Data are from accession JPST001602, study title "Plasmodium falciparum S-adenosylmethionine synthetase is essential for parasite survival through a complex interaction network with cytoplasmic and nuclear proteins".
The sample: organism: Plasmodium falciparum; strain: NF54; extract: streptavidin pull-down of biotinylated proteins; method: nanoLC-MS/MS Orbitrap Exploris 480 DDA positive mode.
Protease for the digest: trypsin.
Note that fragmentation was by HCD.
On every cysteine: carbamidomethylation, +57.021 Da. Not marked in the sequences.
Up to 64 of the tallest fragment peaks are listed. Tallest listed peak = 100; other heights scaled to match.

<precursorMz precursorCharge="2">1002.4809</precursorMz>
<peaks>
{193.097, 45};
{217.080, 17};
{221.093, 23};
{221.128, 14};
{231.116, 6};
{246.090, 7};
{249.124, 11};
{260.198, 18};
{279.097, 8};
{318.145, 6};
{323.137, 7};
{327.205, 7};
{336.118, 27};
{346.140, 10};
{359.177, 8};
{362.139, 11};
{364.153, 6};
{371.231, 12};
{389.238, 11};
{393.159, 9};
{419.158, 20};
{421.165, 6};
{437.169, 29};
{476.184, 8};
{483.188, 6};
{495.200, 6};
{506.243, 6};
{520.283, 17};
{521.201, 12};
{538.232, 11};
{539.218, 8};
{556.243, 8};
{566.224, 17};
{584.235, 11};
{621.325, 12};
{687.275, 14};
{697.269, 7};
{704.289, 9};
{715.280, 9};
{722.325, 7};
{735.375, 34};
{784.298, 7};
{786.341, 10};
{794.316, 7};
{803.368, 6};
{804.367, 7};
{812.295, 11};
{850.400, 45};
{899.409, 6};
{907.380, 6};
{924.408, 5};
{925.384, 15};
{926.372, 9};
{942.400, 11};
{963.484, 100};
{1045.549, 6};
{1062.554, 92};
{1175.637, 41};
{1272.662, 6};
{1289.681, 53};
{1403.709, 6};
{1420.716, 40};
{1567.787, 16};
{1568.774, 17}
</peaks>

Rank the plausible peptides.
* GYDTFMNLVLDNTMEIK, 99%

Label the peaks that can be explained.
260.198 y2 +IK
389.238 y3 +E
520.283 y4 +M
621.325 y5 +T
735.375 y6 +N
850.400 y7 +D
963.484 y8 +L
1062.554 y9 +V
1175.637 y10 +L
1289.681 y11 +N
1420.716 y12 +M
1567.787 y13 +F
221.093 b2 +GY
336.118 b3 +D
437.169 b4 +T
584.235 b5 +F
715.280 b6 +M
942.400 b8 +NL
371.231 y3-H2O
1272.662 y11-NH3
1403.709 y12-NH3
419.158 b4-H2O
566.224 b5-H2O
697.269 b6-H2O
812.295 b7-NH3
924.408 b8-H2O
925.384 b8-NH3
193.097 a2
556.243 a5
217.080 internal DT
221.128 internal TF-CO
246.090 internal MN
249.124 internal TF
279.097 internal YD
327.205 internal NLV
346.140 internal DTF-H2O
359.177 internal MNL
362.139 internal TME
364.153 internal DTF
393.159 internal FMN
476.184 internal NTME
506.243 internal FMNL

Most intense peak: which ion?
The peak at m/z 963.484 comes from y8, that is, the last 8 residues (LDNTMEIK), charge 1+.

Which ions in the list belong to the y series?
y2, y3, y4, y5, y6, y7, y8, y9, y10, y11, y12 and y13.

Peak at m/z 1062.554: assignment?
Assignment for m/z 1062.554: y9, i.e. the last 9 residues (VLDNTMEIK), charge 1+.